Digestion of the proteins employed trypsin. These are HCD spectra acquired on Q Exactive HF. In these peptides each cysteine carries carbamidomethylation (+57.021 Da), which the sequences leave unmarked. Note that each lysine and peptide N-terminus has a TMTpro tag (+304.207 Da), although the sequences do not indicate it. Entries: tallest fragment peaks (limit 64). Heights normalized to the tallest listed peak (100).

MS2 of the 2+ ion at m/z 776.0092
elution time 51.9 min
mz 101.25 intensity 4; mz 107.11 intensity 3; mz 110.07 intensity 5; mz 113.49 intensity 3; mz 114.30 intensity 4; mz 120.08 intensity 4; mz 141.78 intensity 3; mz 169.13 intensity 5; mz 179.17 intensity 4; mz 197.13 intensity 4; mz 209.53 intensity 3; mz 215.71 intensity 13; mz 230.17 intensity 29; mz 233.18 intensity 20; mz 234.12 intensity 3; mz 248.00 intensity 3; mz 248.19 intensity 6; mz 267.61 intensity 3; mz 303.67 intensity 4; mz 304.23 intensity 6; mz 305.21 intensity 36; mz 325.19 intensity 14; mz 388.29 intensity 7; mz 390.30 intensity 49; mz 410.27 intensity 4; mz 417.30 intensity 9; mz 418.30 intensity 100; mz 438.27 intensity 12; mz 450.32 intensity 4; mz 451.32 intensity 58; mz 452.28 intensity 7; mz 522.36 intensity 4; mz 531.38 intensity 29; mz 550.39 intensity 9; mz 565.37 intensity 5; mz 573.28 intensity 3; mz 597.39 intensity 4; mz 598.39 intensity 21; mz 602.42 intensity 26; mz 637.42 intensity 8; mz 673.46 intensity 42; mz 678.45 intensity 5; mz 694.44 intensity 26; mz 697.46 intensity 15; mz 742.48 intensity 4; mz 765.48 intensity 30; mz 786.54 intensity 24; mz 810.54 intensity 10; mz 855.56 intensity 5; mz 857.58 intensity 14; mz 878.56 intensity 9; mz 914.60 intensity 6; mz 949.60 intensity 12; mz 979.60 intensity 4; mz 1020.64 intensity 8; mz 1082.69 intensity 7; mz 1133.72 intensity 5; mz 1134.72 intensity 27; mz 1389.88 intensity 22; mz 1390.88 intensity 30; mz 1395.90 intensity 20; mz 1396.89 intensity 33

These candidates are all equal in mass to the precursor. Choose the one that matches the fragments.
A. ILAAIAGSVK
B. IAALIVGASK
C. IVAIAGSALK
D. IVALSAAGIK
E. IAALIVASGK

A, which is ILAAIAGSVK. The matched b and y ions number 16 for A, 7 for B, 3 for C, 3 for D and 7 for E.

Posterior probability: 99%
Labelled peaks: 305.21 whole tag | 390.30 a1+ | 418.30 b1+ | 451.32 y1+ | 531.38 b2+ | 550.39 y2+ | 602.42 b3+ | 637.42 y3+ | 673.46 b4+ | 694.44 y4+ | 765.48 y5+ | 786.54 b5+ | 857.58 b6+ | 878.56 y6+ | 914.60 b7+ | 949.60 y7+ | 1020.64 y8+ | 1082.69 b9-H2O+ | 1133.72 y9+